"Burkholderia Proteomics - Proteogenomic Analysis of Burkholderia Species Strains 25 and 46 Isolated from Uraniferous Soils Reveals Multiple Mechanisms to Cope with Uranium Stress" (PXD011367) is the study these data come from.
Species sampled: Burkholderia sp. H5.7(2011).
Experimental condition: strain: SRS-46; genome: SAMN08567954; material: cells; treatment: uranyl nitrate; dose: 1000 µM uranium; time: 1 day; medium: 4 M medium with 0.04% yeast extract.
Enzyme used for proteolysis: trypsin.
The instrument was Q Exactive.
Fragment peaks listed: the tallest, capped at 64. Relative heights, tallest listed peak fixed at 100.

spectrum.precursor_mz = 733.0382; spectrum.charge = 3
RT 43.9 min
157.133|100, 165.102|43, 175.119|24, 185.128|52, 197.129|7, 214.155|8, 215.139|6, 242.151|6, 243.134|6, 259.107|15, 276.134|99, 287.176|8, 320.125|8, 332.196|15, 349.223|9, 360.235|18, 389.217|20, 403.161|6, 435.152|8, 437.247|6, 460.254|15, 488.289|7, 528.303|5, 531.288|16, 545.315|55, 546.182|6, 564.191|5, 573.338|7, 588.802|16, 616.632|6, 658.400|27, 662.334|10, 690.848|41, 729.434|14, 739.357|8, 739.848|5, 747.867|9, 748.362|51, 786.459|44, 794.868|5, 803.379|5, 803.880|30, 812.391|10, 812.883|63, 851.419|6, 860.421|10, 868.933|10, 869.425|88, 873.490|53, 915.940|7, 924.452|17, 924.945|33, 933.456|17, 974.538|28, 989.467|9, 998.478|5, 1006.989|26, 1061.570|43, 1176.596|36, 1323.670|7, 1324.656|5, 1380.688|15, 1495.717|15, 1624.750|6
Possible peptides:
- AIFQLEN[+0.9840]GFDSTSGALGQGKR (very strong)
Formula: C95H149N27O33
Theoretical neutral mass: 2196.0811 Da
Error: +5.3 ppm
Measured neutral mass: 2196.093 Da
Order not fixed by the main ion series: A1-I2, G19-K20
Fragment matches:
157.133  a2
175.119  y1
185.128  b2
214.155  int(QL-CO)
215.139  int(LE-CO)
242.151  int(QL)
243.134  int(LE)
276.134  int(FQ)
320.125  int(N[+0.9840]GF)
332.196  b3
360.235  y3
389.217  int(IFQ)
435.152  int(N[+0.9840]GFD)
437.247  y9^2
460.254  b4
488.289  y4
531.288  y11^2
545.315  y5
573.338  b5
588.802  y12^2
658.400  y6
662.334  y13^2
690.848  y14^2
729.434  y7
739.357  y15-H2O^2
739.848  y15-NH3^2
748.362  y15^2
786.459  y8
803.880  y16-H2O^2
812.883  y16^2
860.421  y17-H2O^2
869.425  y17^2
873.490  y9
924.452  y18-H2O^2
924.945  y18-NH3^2
933.456  y18^2
974.538  y10
998.478  y19-NH3^2
1006.989  y19^2
1061.570  y11
1176.596  y12
1323.670  y13
1380.688  y14
1495.717  y15
1624.750  y16